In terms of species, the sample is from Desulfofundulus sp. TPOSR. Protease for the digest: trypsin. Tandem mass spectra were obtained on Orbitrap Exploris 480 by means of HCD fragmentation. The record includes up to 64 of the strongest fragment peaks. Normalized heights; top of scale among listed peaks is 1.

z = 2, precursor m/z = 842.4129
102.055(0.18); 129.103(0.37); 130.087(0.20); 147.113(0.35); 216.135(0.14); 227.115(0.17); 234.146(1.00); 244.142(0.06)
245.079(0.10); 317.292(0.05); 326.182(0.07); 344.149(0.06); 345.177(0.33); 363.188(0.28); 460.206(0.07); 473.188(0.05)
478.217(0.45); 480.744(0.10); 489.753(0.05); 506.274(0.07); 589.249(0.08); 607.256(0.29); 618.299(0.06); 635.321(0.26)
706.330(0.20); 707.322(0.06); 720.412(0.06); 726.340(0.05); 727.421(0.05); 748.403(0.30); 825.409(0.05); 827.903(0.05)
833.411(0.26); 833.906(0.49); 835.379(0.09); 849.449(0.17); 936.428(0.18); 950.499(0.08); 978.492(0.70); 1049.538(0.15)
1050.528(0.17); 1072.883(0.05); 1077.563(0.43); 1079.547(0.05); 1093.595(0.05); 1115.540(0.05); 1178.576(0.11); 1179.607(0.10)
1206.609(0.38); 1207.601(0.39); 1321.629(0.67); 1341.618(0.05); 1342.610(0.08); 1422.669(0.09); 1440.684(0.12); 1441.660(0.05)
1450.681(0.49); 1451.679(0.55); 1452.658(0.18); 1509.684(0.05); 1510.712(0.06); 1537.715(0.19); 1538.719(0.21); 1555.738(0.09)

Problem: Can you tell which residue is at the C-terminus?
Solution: Lysine, written K.

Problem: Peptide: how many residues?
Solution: 14 amino acid residues.

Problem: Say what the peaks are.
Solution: y1 = 147.113, y2 = 234.146, y3 = 363.188, y4 = 478.217, y5 = 607.256, y6 = 706.330, y7 = 835.379, y12 = 1440.684, b2 = 244.142, b7 = 849.449, b8 = 978.492, b8^2 = 489.753, b9 = 1077.563, b10 = 1206.609, b11 = 1321.629, b12 = 1450.681, b13 = 1537.715, y1-H2O = 129.103, y1-NH3 = 130.087, y2-H2O = 216.135, y3-H2O = 345.177, y4-H2O = 460.206, y5-H2O = 589.249, y12-H2O = 1422.669, b2-NH3 = 227.115, b8-H2O^2 = 480.744, a8 = 950.499, precursor-H2O^2 = 833.411, precursor-NH3^2 = 833.906, internal ED = 245.079, internal VED = 344.149, internal EVED = 473.188, imm. E = 102.055, b12 M+1 = 1451.679, b13 M+1 = 1538.719

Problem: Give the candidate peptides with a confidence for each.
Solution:
1. SRIYEISEVEDESK (99%)